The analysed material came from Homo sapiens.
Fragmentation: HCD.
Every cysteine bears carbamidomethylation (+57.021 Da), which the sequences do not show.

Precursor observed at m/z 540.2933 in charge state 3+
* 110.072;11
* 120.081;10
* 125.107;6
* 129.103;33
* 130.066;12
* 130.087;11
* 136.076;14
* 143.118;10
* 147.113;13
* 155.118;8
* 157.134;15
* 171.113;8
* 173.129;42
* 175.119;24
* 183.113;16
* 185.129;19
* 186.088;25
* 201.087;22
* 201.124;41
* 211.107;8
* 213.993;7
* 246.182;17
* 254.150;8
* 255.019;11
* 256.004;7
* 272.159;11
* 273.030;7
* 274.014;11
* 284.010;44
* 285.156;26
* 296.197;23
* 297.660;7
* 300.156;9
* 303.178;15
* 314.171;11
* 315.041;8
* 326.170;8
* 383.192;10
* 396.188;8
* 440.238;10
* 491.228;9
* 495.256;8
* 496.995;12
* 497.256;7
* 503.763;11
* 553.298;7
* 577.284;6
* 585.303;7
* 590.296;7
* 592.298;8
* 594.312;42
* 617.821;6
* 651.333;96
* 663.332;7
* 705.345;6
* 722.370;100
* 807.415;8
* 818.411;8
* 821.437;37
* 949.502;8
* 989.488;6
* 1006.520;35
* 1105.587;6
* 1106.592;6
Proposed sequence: LSLAEVGQVAGPGHQR
Match confidence: 0.99
Other possibilities: none
Mods: none | Precursor error: -0.4 ppm | Intensity explained: 70% | Cleavages seen: 13 of 15 | From protein: Cullin-associated NEDD8-dissociated protein 2 (CAND2, O75155) | Position in protein: 845-860 | Taxon: Homo sapiens | Measured neutral mass: 1617.858 Da | Order not shown by the fragments: L1-S2, L3-A4
What each peak is:
110.07 → imm. H
143.12 → int VA-CO
157.13 → int LA-CO
171.11 → int VA
173.13 → a2
175.12 → y1
183.11 → b2-H2O
185.13 → int LA
186.09 → int GQ
201.09 → int AE
201.12 → b2
254.15 → int SLA-H2O
272.16 → int SLA
285.16 → int VGQ
296.20 → b3-H2O
297.66 → y5++
300.16 → int AEV
303.18 → y2
314.17 → int LAE
326.17 → y6++
440.24 → y3
497.26 → y4
503.76 → y10++
553.30 → y11++
577.28 → y5-NH3
594.31 → y5
617.82 → y12++
651.33 → y6
705.35 → y7-NH3
722.37 → y7
821.44 → y8
949.50 → y9
989.49 → y10-NH3
1006.52 → y10
1105.59 → y11
1106.59 → y11 M+1